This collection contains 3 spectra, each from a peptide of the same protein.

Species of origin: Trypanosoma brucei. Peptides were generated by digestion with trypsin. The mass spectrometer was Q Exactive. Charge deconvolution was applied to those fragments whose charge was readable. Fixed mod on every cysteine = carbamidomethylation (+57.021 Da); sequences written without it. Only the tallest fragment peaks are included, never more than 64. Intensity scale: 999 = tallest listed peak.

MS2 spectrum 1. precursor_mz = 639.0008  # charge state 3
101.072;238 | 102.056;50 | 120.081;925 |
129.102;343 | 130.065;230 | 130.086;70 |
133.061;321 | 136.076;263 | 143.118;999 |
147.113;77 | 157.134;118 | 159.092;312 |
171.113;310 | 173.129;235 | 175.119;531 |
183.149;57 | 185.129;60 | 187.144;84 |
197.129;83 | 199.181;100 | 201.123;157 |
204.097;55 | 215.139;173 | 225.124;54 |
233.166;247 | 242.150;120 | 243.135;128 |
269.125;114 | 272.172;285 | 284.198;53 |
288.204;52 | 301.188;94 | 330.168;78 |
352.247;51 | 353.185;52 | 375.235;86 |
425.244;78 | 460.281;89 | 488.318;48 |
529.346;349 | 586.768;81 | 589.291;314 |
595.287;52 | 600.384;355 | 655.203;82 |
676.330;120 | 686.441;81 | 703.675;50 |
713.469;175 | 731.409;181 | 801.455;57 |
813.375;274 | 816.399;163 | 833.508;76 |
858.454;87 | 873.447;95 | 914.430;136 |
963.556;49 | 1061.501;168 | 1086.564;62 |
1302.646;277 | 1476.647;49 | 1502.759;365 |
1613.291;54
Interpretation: GILESILQFTHSPMWR
Chance of being right: 0.99
Labelled peaks: y1 at 175.119, y4 at 589.291, y5 at 676.330, y6 at 813.375, y7 at 914.430, y8 at 1061.501, y9++ at 595.287, y10 at 1302.646, y12 at 1502.759, y13++ at 816.399, b2 at 171.113, b3 at 284.198, y9-NH3++ at 586.768, a2 at 143.118, internal-SI-CO at 173.129, internal-SI at 201.123, internal-LE-CO at 215.139, internal-LE-H2O at 225.124, internal-LQ at 242.150, internal-LE at 243.135, internal-LES at 330.168, immonium Q at 101.072, immonium E at 102.056, immonium F at 120.081, immonium W at 159.092

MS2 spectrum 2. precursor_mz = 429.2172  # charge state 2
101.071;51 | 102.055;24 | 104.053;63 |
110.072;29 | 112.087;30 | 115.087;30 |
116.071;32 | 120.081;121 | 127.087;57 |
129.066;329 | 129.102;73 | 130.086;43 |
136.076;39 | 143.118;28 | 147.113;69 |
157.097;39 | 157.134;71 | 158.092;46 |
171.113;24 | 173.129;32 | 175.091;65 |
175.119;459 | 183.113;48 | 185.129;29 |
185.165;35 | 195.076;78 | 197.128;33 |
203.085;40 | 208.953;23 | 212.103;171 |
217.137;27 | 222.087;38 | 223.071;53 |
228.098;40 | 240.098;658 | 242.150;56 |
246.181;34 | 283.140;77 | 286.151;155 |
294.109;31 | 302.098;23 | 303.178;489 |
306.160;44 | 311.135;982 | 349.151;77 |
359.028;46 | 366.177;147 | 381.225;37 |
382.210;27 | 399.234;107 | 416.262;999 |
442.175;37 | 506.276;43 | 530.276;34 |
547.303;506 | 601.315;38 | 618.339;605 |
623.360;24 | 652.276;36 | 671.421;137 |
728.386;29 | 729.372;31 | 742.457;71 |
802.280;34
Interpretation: (pyro)-QQAMLQR
Chance of being right: 0.99
Labelled peaks: y1 at 175.119, y2 at 303.178, y3 at 416.262, y4 at 547.303, y5 at 618.339, b2 at 240.098, b3 at 311.135, b4 at 442.175, y1-NH3 at 158.092, y2-NH3 at 286.151, y3-NH3 at 399.234, y4-NH3 at 530.276, y5-NH3 at 601.315, y6-NH3 at 729.372, b2-H2O at 222.087, b2-NH3 at 223.071, b3-NH3 at 294.109, a2 at 212.103, a3 at 283.140, internal-AM-CO at 175.091, internal-AM at 203.085, internal-LQ at 242.150, immonium Q at 101.071, immonium M at 104.053, immonium R-NH3 at 112.087

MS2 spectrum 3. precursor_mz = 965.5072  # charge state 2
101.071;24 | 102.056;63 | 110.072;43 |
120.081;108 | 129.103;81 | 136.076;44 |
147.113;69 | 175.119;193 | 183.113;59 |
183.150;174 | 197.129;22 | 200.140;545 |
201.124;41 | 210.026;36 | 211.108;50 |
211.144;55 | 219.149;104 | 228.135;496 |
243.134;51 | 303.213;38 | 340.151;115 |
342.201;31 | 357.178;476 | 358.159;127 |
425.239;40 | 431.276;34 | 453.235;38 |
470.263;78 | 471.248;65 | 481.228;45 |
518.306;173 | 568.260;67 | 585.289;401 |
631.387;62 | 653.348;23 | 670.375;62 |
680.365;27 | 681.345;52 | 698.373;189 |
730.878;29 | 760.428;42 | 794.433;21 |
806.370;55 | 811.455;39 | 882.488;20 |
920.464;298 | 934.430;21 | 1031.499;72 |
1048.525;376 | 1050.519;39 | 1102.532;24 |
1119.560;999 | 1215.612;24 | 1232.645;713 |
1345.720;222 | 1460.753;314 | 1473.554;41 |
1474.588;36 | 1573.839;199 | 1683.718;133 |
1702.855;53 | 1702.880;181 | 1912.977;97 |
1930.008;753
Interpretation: NIELDILAQCEISQKR
Chance of being right: 0.99
Labelled peaks: y1 at 175.119, y2 at 303.213, y3 at 431.276, y4 at 518.306, y5 at 631.387, y6 at 760.428, y7 at 920.464, y8 at 1048.525, y9 at 1119.560, y10 at 1232.645, y11 at 1345.720, y12 at 1460.753, y12++ at 730.878, y13 at 1573.839, y14 at 1702.880, b2 at 228.135, b3 at 357.178, b4 at 470.263, b5 at 585.289, b6 at 698.373, b7 at 811.455, b8 at 882.488, y8-NH3 at 1031.499, y9-NH3 at 1102.532, y10-NH3 at 1215.612, b2-NH3 at 211.108, b3-NH3 at 340.151, b4-NH3 at 453.235, b5-NH3 at 568.260, b6-H2O at 680.365, b6-NH3 at 681.345, b7-NH3 at 794.433, a2 at 200.140, a6 at 670.375, parent at 1930.008, internal-IS-H2O at 183.113, internal-IS at 201.124, internal-IE at 243.134, internal-LDI at 342.201, internal-ELD at 358.159, internal-IELD at 471.248, immonium Q at 101.071, immonium E at 102.056

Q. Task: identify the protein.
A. Cilia- and flagella-associated protein 36 (Tb10.70.1130, Q38B23).

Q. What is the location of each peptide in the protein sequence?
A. GILESILQFTHSPMWR (5-20), NIELDILAQCEISQKR (115-130), QQAMLQR (239-245).

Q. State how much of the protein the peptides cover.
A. Coverage by residue: 39 of 433 (9%).